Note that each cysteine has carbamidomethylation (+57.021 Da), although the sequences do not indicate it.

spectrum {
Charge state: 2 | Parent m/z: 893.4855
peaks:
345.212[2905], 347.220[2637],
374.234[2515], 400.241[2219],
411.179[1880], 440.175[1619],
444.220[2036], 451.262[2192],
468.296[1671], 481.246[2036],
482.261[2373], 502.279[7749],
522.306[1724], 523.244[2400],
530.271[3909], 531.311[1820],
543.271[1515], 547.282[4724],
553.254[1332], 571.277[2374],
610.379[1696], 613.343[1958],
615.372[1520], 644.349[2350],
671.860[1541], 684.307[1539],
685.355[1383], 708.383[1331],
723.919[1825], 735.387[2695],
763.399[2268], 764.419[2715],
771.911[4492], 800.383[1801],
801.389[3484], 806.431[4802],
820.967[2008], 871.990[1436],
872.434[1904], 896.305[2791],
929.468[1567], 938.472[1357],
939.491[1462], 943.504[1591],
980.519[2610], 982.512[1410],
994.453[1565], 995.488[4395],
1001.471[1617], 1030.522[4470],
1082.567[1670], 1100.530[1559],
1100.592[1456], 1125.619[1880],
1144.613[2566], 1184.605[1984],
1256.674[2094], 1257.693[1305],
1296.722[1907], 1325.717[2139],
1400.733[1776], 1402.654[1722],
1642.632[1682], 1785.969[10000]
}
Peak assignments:
  345.212 y3
  531.311 y5
  735.387 y7
  806.431 y8
  943.504 y9
  1030.522 y10
  1256.674 y12
  530.271 b4
  980.519 b8
  671.860 b12++
  771.911 b14++
  1125.619 y11-H2O
  502.279 a4
  1785.969 precursor
Candidates, best first:
1. FPVWIISHAGFSVTPK: 99%
Modifications: none; Molecular formula: C88H128N20O20; Precursor error: -2.8 ppm; Share of listed intensity explained: 34%; Backbone bonds with an ion: 9 of 15; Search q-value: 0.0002; Protein match: Lipid droplet-associated hydrolase (Ldah, Q8BVA5); Stretches of unproven order: F1-W4, G10-F11, P15-K16

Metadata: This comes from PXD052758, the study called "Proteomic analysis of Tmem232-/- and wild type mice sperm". Sample: Mus musculus. Experimental condition: material: sperm from caudal epididymis; time: 8 weeks old; multiplexed genotypes: Tmem232 knockout and wild type. The protein sample was treated with trypsin for digestion. Source instrument: timsTOF Pro. These are deconvoluted peaks, so an ion of higher charge, the precursor included, can appear at its 1+ m/z.